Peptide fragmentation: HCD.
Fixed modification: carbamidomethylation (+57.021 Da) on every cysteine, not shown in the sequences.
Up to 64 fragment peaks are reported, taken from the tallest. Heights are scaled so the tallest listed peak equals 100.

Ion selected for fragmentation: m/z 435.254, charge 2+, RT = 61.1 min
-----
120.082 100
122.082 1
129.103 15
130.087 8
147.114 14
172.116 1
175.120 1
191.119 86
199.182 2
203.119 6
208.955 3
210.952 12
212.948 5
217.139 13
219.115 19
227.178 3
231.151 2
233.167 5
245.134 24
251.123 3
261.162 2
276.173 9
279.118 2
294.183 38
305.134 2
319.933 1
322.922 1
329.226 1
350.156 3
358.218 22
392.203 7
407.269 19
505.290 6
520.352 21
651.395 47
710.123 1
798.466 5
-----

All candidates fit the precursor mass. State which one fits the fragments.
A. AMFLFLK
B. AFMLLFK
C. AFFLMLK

(B)

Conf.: secure
Fragment ions:
immonium F	120.082
a(2)	191.119
y(5)	651.395
y(2)	294.183
ML internal	245.134
MLL internal	358.218
y(4)	520.352
y(3)	407.269
b(2)	219.115
y(1)-H2O	129.103
y(1)	147.114
ML-CO internal	217.139
y(2)-H2O	276.173
y(1)-NH3	130.087
FML internal	392.203
FMLL internal	505.290
LF-CO internal	233.167
y(6)	798.466
LL internal	227.178
b(3)	350.156
FM-CO internal	251.123
LF internal	261.162
FM internal	279.118
LL-CO internal	199.182